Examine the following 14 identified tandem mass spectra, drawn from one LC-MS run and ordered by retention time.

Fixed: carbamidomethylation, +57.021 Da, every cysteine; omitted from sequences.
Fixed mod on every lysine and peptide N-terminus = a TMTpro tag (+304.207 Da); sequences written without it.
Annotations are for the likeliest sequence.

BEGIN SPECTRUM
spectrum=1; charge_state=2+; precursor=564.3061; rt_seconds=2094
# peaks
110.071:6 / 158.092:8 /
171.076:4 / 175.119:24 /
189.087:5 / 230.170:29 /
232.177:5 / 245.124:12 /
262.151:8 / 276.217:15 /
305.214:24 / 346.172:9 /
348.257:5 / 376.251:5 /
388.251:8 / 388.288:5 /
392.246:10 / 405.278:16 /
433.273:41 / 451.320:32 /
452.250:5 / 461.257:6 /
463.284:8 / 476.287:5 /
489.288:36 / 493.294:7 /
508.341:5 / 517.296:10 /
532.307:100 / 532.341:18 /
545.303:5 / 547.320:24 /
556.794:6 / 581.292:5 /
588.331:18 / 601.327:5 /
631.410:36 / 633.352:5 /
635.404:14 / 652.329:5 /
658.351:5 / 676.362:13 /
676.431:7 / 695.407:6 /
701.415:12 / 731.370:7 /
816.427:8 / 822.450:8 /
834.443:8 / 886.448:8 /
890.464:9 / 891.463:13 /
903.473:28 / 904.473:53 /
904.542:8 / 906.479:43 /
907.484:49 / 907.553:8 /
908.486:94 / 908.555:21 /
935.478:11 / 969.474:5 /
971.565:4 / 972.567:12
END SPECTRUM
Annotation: 175.119 y(1), 262.151 y(2), 476.287 y(4), 547.320 y(5), 676.362 y(6), 452.250 b(1), 581.292 b(2), 652.329 b(3), 158.092 y(1)-17, 245.124 y(2)-17, 346.172 y(3)-17, 658.351 y(6)-18, 517.296 b(2)-64, 588.331 b(3)-64, 701.415 b(4)-64, 935.478 b(6)-18, 532.307 precursor-64^2, 305.214 intact tag
First choice: M[+15.9949]EALTSR
Match confidence: 90%
Also possible: none found
Formula: C40[13C]7H83N11[15N]2O16S | Precursor mass error: -0.0 ppm | Bond coverage: 5 of 6 | Source protein: Prolyl 4-hydroxylase subunit alpha-2 (P4ha2, Q60716) | Taxon: Mus musculus

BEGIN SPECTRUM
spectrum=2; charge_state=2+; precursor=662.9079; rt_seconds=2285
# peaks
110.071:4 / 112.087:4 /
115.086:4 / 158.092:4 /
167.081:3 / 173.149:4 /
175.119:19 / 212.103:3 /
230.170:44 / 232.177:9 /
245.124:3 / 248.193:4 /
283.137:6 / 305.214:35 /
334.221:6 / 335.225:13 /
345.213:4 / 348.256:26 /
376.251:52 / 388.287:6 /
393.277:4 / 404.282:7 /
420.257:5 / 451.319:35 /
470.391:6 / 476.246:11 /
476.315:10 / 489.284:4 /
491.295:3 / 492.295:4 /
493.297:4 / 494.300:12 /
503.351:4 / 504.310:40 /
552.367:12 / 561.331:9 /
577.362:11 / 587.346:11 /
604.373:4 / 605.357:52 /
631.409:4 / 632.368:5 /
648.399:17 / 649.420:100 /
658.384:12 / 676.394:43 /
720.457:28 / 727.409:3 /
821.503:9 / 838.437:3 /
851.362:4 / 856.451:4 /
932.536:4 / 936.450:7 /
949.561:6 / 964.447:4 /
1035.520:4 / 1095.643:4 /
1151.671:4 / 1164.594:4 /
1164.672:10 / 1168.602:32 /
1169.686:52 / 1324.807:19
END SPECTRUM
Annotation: 451.319 y(1), 552.367 y(2), 649.420 y(3), 720.457 y(4), 821.503 y(5), 949.561 y(6), 376.251 b(1), 504.310 b(2), 605.357 b(3), 676.394 b(4), 631.409 y(3)-18, 932.536 y(6)-17, 587.346 b(3)-18, 658.384 b(4)-18, 348.256 a(1), 476.315 a(2), 577.362 a(3), 648.399 a(4), 1324.807 precursor, 305.214 intact tag
First choice: AQTAPTK
Match confidence: 99%
Also possible: none found
Formula: C46[13C]14H103N11[15N]4O17 | Precursor mass error: +0.4 ppm | Bond coverage: 6 of 6 | Source protein: E3 ubiquitin-protein ligase TRIP12 (Trip12, G5E870) | Taxon: Mus musculus

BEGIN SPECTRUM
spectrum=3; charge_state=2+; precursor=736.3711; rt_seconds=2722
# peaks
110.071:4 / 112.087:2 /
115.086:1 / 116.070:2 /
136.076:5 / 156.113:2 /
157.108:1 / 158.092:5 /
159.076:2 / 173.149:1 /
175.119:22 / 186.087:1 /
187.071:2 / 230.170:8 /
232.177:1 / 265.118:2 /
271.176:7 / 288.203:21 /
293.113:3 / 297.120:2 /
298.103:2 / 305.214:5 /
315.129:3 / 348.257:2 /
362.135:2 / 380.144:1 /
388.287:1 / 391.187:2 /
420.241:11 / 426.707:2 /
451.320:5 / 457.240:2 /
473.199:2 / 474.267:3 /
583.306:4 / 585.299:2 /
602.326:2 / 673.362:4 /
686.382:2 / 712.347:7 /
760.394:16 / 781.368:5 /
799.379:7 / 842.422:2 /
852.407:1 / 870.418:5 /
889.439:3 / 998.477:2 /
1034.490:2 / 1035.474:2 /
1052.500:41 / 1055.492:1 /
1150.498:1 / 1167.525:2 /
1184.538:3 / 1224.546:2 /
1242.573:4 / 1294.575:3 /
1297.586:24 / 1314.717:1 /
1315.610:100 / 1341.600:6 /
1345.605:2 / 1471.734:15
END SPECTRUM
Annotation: 175.119 y(1), 288.203 y(2), 474.267 y(4), 602.326 y(5), 673.362 y(6), 760.394 y(7), 889.439 y(8), 1052.500 y(9), 420.241 b(1), 583.306 b(2), 712.347 b(3), 799.379 b(4), 870.418 b(5), 998.477 b(6), 1055.492 b(7), 1184.538 b(8), 157.108 y(1)-18, 158.092 y(1)-17, 271.176 y(2)-17, 457.240 y(4)-17, 585.299 y(5)-17, 1034.490 y(9)-18, 1035.474 y(9)-17, 781.368 b(4)-18, 852.407 b(5)-18, 842.422 a(5), 1471.734 precursor, 159.076 internal SA, 186.087 internal QG, 187.071 internal GE, 265.118 internal YE-28, 293.113 internal YE, 297.120 internal QGE-18, 315.129 internal QGE, 362.135 internal YES-18, 380.144 internal YES, 112.087 R-17 immonium, 136.076 Y immonium, 305.214 intact tag
First choice: DYESAQGEIR
Match confidence: 99%
Also possible: none found
Formula: C56[13C]7H99N15[15N]2O23 | Precursor mass error: +0.1 ppm | Bond coverage: 9 of 9 | Source protein: Uveal autoantigen with coiled-coil domains and ankyrin repeats (Uaca, Q8CGB3) | Taxon: Mus musculus

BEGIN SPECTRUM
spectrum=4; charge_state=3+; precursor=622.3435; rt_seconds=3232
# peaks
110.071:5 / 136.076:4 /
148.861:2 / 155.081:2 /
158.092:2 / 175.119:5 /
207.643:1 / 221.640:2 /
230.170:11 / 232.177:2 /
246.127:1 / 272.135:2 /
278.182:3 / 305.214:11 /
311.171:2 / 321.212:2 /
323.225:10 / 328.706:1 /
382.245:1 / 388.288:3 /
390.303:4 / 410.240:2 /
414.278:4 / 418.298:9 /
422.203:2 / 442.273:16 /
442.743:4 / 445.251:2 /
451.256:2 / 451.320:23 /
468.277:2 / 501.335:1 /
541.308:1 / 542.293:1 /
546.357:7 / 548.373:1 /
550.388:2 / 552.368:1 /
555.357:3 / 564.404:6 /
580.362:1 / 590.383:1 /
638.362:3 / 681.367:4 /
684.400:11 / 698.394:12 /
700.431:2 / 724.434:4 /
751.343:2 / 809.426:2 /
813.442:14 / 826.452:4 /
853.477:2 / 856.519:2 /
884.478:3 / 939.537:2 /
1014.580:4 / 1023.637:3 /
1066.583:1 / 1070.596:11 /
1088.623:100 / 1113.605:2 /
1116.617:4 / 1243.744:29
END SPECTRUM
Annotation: 451.320 y(1), 564.404 y(2), 724.434 y(3), 853.477 y(4), 442.273 b(1), 221.640 b(1)^2, 555.357 b(2), 278.182 b(2)^2, 684.400 b(3), 813.442 b(4), 884.478 b(5), 442.743 b(5)^2, 414.278 a(1), 110.071 H immonium, 305.214 intact tag
First choice: HLEEAQECLK
Match confidence: 99%
Also possible: none found
Formula: C68[13C]14H135N17[15N]4O25S | Precursor mass error: +4.1 ppm | Bond coverage: 9 of 9 | Source protein: Centromere/kinetochore protein zw10 homolog (Zw10, O54692) | Taxon: Mus musculus

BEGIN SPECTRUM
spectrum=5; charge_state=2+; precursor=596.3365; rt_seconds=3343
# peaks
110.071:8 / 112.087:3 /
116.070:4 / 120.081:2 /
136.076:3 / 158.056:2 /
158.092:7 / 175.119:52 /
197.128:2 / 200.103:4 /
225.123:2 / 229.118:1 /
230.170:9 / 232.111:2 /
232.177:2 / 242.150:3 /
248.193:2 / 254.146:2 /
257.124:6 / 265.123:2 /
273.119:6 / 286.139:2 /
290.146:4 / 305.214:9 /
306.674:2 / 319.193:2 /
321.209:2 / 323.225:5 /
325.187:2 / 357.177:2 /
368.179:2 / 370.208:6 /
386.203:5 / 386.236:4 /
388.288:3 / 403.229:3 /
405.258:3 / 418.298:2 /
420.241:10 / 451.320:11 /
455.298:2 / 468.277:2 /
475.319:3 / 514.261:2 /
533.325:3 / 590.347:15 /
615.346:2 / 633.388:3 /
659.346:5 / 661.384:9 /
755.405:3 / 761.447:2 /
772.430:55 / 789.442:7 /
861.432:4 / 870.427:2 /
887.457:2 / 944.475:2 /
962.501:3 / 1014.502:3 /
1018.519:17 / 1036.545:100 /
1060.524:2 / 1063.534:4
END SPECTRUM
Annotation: 175.119 y(1), 290.146 y(2), 403.229 y(3), 659.346 y(6), 772.430 y(7), 420.241 b(1), 533.325 b(2), 590.347 b(3), 661.384 b(4), 789.442 b(5), 158.092 y(1)-17, 273.119 y(2)-17, 386.203 y(3)-17, 514.261 y(4)-17, 755.405 y(7)-17, 633.388 a(4), 761.447 a(5), 200.103 internal AQ, 229.118 internal LD, 242.150 internal QL, 257.124 internal GAQ, 357.177 internal QLD, 370.208 internal LGAQ, 112.087 R-17 immonium, 305.214 intact tag
First choice: DLGAQLDR
Match confidence: 99%
Also possible: none found
Formula: C44[13C]7H87N13[15N]2O17 | Precursor mass error: +0.4 ppm | Bond coverage: 7 of 7 | Source protein: Arf-GAP with coiled-coil, ANK repeat and PH domain-containing protein 2 (Acap2, Q6ZQK5) | Taxon: Mus musculus

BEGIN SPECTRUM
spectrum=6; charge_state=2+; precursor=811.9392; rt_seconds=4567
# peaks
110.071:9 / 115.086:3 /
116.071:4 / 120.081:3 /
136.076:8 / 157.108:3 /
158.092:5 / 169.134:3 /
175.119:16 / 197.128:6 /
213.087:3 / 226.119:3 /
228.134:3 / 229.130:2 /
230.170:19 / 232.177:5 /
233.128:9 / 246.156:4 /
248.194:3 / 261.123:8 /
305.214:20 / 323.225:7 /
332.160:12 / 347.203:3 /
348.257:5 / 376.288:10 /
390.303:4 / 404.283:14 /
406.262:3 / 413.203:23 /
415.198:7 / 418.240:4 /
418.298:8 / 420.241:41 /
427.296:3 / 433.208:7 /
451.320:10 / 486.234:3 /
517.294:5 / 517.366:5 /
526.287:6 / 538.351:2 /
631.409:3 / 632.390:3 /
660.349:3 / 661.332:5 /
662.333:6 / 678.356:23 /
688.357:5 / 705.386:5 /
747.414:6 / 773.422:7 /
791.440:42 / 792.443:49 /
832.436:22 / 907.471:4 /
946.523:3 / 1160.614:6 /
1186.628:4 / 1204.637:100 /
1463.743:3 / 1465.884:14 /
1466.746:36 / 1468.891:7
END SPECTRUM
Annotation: 175.119 y(1), 246.156 y(2), 347.203 y(3), 418.240 y(4), 678.356 y(6), 791.440 y(7), 420.241 b(1), 517.294 b(2), 832.436 b(5), 157.108 y(1)-18, 158.092 y(1)-17, 229.130 y(2)-17, 660.349 y(6)-18, 661.332 y(6)-17, 773.422 y(7)-18, 332.160 internal PYA, 413.203 internal PVTD, 433.208 internal PYAT, 526.287 internal PVTDI, 136.076 Y immonium, 305.214 intact tag
First choice: DPVTDIPYATAR
Match confidence: 99%
Also possible: none found
Formula: C66[13C]7H116N16[15N]2O23 | Precursor mass error: +0.1 ppm | Bond coverage: 8 of 11 | Source protein: Vacuolar protein sorting-associated protein 72 homolog (Vps72, Q62481) | Taxon: Mus musculus

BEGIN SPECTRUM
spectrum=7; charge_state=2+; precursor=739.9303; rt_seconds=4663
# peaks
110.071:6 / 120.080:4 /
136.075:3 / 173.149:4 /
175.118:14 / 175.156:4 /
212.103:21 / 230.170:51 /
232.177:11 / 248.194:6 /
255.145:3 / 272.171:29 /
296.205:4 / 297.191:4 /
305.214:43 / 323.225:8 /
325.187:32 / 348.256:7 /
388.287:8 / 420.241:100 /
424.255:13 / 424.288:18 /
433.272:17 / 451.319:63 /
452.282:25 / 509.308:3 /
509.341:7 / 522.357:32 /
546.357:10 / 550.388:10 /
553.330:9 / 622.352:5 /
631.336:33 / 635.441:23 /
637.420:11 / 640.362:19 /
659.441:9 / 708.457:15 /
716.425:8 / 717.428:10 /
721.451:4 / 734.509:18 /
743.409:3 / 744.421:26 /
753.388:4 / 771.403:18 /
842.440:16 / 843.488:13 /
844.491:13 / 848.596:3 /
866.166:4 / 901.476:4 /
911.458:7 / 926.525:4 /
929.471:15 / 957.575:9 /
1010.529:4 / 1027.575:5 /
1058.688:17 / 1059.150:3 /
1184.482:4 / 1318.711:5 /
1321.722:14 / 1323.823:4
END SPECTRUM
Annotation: 451.319 y(1), 550.388 y(2), 637.420 y(3), 708.457 y(4), 926.525 y(6), 1027.575 y(7), 452.282 b(1), 553.330 b(2), 640.362 b(3), 771.403 b(4), 842.440 b(5), 929.471 b(6), 622.352 b(3)-18, 753.388 b(4)-18, 911.458 b(6)-18, 1010.529 b(7)-18, 424.288 a(1), 743.409 a(4), 901.476 a(6), 120.080 F immonium, 305.214 intact tag
First choice: FTSMASVK
Match confidence: 99%
Also possible: none found
Formula: C54[13C]14H113N11[15N]4O18S | Precursor mass error: +0.0 ppm | Bond coverage: 7 of 7 | Source protein: FAT atypical cadherin 1 (Fat1, A0A1L1SQU7) | Taxon: Mus musculus
Probably mixed in: DPNIVIAK, 2+, precursor 739.47. Ions: 522.357 y(2), 631.336 b(3), 635.441 y(3), 734.509 y(4), 744.421 b(4), 843.488 b(5), 1058.688 y(7)

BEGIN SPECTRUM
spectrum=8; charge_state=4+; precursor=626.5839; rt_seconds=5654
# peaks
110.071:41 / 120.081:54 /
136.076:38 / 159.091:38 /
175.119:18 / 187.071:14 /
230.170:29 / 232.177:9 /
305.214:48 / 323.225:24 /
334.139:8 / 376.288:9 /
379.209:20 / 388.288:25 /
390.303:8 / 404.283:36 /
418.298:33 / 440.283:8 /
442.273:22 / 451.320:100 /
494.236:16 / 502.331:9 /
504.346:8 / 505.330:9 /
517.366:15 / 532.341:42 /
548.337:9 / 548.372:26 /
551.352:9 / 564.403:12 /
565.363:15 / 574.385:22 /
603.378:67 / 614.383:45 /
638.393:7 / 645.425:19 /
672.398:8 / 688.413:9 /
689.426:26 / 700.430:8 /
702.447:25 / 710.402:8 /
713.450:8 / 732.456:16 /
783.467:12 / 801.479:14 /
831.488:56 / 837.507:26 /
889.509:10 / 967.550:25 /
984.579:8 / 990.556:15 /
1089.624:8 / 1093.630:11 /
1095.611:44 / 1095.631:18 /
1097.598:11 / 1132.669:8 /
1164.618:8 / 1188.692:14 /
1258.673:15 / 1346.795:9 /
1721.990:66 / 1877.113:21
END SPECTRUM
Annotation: 451.320 y(1), 565.363 y(2), 442.273 b(1), 638.393 b(3), 967.550 b(6), 1095.611 b(7), 1258.673 b(8), 548.337 y(2)-17, 110.071 H immonium, 136.076 Y immonium, 305.214 intact tag
First choice: HPVSLEQYLMEGSYNK
Match confidence: 90%
Also possible: none found
Formula: C100[13C]14H177N23[15N]4O33S | Precursor mass error: -0.4 ppm | Bond coverage: 7 of 15 | Source protein: 26S proteasome non-ATPase regulatory subunit 8 (Psmd8, Q9CX56) | Taxon: Mus musculus

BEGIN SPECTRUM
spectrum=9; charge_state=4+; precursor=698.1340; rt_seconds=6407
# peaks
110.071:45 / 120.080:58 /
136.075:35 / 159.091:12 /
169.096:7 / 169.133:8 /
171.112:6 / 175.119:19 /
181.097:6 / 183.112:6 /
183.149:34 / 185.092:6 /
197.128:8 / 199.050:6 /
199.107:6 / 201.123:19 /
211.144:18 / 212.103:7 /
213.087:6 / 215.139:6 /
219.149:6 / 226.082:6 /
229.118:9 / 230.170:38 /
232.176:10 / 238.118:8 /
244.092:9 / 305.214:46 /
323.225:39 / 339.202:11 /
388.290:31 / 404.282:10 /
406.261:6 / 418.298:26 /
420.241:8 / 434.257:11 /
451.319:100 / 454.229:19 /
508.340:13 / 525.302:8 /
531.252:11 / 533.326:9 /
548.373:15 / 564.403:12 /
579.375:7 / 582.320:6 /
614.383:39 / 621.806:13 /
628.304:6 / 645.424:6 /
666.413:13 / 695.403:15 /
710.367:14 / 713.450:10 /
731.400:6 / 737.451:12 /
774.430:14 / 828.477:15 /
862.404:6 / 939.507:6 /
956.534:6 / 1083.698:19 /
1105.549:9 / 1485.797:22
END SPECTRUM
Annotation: 451.319 y(1), 508.340 y(2), 579.375 y(3), 420.241 b(1), 1105.549 b(7), 621.806 b(8)^2, 110.071 H immonium, 159.091 W immonium, 305.214 intact tag
First choice: DEGWLAEHM[+15.9949]LILGITNPAGK
Match confidence: 90%
Also possible: none found
Formula: C113[13C]14H203N27[15N]4O36S | Precursor mass error: -0.4 ppm | Bond coverage: 6 of 19 | Source protein: Phosphoenolpyruvate carboxykinase [GTP], mitochondrial (Pck2, Q8BH04) | Taxon: Mus musculus

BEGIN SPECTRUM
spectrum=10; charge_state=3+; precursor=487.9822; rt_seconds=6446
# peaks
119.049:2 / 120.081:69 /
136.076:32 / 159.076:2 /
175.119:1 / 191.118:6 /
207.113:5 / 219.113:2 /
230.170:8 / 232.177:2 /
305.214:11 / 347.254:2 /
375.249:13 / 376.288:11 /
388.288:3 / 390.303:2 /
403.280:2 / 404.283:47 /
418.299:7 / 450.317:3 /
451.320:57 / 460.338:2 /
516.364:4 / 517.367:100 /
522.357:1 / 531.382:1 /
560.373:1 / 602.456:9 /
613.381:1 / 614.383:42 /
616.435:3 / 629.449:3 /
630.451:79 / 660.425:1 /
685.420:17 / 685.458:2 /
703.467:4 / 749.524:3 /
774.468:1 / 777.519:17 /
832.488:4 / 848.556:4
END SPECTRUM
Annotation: 451.320 y(1), 614.383 y(2), 685.420 y(3), 832.488 y(4), 404.283 b(1), 517.367 b(2), 630.451 b(3), 777.519 b(4), 848.556 b(5), 376.288 a(1), 602.456 a(3), 749.524 a(4), 191.118 internal FA-28, 219.113 internal FA, 120.081 F immonium, 136.076 Y immonium, 305.214 intact tag
First choice: VLIFAYK
Match confidence: 99%
Also possible: none found
Formula: C60[13C]14H118N10[15N]4O15 | Precursor mass error: -0.3 ppm | Bond coverage: 6 of 6 | Source protein: Tripeptidyl-peptidase 2 (Tpp2, Q64514) | Taxon: Mus musculus

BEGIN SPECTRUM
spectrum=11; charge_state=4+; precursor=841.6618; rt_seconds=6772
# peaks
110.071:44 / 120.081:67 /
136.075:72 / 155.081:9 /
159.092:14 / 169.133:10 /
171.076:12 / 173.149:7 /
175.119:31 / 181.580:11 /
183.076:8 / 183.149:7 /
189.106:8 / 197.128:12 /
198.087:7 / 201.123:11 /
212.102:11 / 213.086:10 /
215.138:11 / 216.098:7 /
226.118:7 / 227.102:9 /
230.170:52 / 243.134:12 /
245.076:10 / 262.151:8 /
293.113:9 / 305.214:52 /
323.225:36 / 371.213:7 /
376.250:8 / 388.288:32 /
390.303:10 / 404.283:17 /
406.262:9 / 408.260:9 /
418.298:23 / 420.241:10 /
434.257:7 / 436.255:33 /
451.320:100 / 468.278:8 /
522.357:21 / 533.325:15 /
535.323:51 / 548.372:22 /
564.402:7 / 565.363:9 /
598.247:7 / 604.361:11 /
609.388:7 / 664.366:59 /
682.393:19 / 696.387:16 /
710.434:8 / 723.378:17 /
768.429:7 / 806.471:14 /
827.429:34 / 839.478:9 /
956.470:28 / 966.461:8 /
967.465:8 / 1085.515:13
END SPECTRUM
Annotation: 451.320 y(1), 522.357 y(2), 609.388 y(3), 710.434 y(4), 839.478 y(5), 420.241 y(5)^2, 436.255 b(1), 535.323 b(2), 664.366 b(3), 827.429 b(4), 956.470 b(5), 1085.515 b(6), 408.260 a(1), 201.123 internal SL, 293.113 internal EY, 120.081 F immonium, 136.075 Y immonium, 305.214 intact tag
First choice: MVEYEEAQAYADDNSLLFMETSAK
Match confidence: 90%
Also possible: none found
Formula: C135[13C]14H229N29[15N]4O50S2 | Precursor mass error: -0.1 ppm | Bond coverage: 11 of 23 | Source protein: Ras-related protein Rab-5B (Rab5b, P61021) | Taxon: Mus musculus

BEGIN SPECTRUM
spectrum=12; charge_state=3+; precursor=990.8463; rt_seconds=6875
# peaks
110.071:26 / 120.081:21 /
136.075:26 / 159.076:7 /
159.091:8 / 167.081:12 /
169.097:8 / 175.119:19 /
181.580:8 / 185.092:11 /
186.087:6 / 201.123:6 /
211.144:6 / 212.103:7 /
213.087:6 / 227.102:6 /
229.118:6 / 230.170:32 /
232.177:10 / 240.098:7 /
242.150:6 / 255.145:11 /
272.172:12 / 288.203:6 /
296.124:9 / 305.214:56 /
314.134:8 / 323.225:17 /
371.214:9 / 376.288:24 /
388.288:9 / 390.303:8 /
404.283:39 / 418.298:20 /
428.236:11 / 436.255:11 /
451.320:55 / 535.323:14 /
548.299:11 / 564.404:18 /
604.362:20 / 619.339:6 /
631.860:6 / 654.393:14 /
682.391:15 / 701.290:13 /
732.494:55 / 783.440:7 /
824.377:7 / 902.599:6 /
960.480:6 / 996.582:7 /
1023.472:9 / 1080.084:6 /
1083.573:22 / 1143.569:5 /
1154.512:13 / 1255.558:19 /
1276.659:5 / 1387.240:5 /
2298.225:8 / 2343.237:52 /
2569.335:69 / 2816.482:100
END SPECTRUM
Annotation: 451.320 y(1), 564.404 y(2), 732.494 y(4), 902.599 y(6), 548.299 b(2), 824.377 b(4), 1023.472 b(6), 1154.512 b(7), 1255.558 b(8), 305.214 intact tag
First choice: QDM[+15.9949]EQAMTPSEMANALGLPALK
Match confidence: 90%
Also possible: none found
Formula: C114[13C]14H214N28[15N]4O41S3 | Precursor mass error: +0.4 ppm | Bond coverage: 9 of 21 | Source protein: ADP-ribosylation factor-like protein 1 (Arl1, P61211) | Taxon: Mus musculus

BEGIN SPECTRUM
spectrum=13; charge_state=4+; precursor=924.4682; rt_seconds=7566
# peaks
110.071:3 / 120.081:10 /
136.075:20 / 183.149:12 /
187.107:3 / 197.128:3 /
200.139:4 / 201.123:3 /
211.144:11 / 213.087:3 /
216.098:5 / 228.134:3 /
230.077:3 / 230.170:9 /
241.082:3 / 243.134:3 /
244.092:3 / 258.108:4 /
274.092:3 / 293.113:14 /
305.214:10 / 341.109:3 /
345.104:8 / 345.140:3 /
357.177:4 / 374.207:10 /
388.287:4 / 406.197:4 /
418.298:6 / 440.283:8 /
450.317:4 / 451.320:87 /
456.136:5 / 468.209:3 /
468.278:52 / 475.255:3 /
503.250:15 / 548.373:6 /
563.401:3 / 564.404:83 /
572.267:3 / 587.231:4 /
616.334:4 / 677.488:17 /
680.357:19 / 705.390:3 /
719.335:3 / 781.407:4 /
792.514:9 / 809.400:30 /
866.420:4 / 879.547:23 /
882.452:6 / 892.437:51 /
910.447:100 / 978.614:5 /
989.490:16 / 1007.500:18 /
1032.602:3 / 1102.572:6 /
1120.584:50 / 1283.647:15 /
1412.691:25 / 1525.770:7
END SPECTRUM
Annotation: 451.320 y(1), 564.404 y(2), 677.488 y(3), 792.514 y(4), 879.547 y(5), 978.614 y(6), 468.278 b(1), 680.357 b(3), 809.400 b(4), 910.447 b(5), 1007.500 b(6), 1120.584 b(7), 1283.647 b(8), 1412.691 b(9), 1525.770 b(10), 892.437 b(5)-18, 989.490 b(6)-18, 1102.572 b(7)-18, 781.407 a(4), 882.452 a(5), 183.149 internal PL-28, 187.107 internal VS, 200.139 internal NL-28, 211.144 internal PL, 213.087 internal PD, 216.098 internal SQ, 228.134 internal NL, 230.077 internal DN, 243.134 internal EI, 244.092 internal EN, 258.108 internal QE, 293.113 internal YE, 345.104 internal DND, 345.140 internal SQE, 357.177 internal ENL, 374.207 internal PLY, 406.197 internal LYE, 475.255 internal TPLY, 503.250 internal PLYE, 616.334 internal PLYEI, 120.081 F immonium, 136.075 Y immonium, 305.214 intact tag
First choice: YPDETPLYEIFSQENLEDNDVSDILK
Match confidence: 99%
Also possible: none found
Formula: C153[13C]14H254N32[15N]4O57 | Precursor mass error: +0.1 ppm | Bond coverage: 15 of 25 | Source protein: RWD domain-containing protein 1 (Rwdd1, Q9CQK7) | Taxon: Mus musculus

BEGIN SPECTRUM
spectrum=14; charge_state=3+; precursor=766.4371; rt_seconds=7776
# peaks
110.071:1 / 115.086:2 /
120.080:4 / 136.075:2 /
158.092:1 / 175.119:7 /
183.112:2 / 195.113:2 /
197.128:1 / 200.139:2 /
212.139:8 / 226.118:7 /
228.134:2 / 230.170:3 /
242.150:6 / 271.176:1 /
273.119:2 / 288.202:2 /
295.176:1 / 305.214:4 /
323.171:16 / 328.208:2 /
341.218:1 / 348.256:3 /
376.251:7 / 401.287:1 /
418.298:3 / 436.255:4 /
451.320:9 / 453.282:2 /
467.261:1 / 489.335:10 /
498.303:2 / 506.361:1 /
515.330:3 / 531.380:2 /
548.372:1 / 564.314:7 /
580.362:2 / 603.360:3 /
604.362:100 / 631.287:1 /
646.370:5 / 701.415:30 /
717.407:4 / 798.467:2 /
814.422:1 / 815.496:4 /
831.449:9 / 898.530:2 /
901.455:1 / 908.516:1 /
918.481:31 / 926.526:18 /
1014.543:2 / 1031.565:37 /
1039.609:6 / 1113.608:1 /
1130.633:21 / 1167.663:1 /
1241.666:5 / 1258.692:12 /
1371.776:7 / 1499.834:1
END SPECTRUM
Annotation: 175.119 y(1), 288.202 y(2), 401.287 y(3), 515.330 y(4), 646.370 y(5), 717.407 y(6), 831.449 y(7), 918.481 y(8), 1031.565 y(9), 1130.633 y(10), 1258.692 y(11), 1371.776 y(12), 1499.834 y(13), 376.251 b(1), 489.335 b(2), 604.362 b(3), 701.415 b(4), 798.467 b(5), 926.526 b(6), 1039.609 b(7), 1167.663 b(8), 158.092 y(1)-17, 271.176 y(2)-17, 498.303 y(4)-17, 814.422 y(7)-17, 901.455 y(8)-17, 1014.543 y(9)-17, 1113.608 y(10)-17, 1241.666 y(11)-17, 908.516 b(6)-18, 348.256 a(1), 898.530 a(6), 195.113 internal PP, 200.139 internal QV-28, 226.118 internal PQ, 228.134 internal QV, 242.150 internal QL, 273.119 internal SNA, 323.171 internal PPQ, 341.218 internal LQV, 436.255 internal PPQL, 467.261 internal PQLQ, 564.314 internal PPQLQ, 305.214 intact tag
First choice: ALDPPQLQVISNAMNLLR
Match confidence: 99%
Also possible: none found
Formula: C95[13C]7H174N26[15N]2O29S | Precursor mass error: -0.1 ppm | Bond coverage: 17 of 17 | Source protein: ATP-dependent RNA helicase DHX29 (Dhx29, Q6PGC1) | Taxon: Mus musculus

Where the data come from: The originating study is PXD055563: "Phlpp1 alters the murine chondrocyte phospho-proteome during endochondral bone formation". The material is from Mus musculus. Experimental condition: material: chondrocytes; extract: total protein (unenriched); fraction: 07. Digestion: trypsin. The mass spectrometer used for acquisition was Orbitrap Fusion Lumos.